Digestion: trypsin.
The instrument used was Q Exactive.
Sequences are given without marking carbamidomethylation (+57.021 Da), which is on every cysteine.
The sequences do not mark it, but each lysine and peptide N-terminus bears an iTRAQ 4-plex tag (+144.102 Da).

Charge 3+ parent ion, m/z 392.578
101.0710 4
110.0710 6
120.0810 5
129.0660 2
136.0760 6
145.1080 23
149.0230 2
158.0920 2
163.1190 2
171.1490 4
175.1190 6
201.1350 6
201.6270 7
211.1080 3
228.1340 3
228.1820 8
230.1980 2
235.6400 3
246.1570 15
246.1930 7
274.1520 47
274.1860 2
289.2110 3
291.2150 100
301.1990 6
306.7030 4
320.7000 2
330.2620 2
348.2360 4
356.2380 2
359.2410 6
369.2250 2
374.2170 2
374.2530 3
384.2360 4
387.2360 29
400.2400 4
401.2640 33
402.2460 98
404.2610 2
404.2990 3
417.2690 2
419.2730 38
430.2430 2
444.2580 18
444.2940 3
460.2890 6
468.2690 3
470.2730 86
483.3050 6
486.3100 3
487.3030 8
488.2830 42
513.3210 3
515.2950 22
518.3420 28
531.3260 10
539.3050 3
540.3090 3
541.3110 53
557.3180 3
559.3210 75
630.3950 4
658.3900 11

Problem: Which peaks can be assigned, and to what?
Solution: [(291.2150, "y1"), (419.2730, "y2"), (518.3420, "y3"), (274.1520, "b1"), (387.2360, "b2"), (488.2830, "b3"), (559.3210, "b4"), (658.3900, "b5"), (274.1860, "y1-NH3"), (401.2640, "y2-H2O"), (402.2460, "y2-NH3"), (201.6270, "y2-NH3²⁺"), (369.2250, "b2-H2O"), (470.2730, "b3-H2O"), (541.3110, "b4-H2O"), (246.1570, "a1"), (359.2410, "a2"), (460.2890, "a3"), (531.3260, "a4"), (630.3950, "a5"), (228.1340, "int VQ"), (101.0710, "imm(Q)"), (145.1080, "tag ion")]

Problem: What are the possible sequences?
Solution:
1) ELTAVVQK (confidence 99%)

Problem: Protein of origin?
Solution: Small ribosomal subunit protein uS3 (Rps3, P62908), residues 68 to 75.

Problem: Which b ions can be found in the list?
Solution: b1, b2, b3, b4 and b5.

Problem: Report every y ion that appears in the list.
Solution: y1, y2 and y3.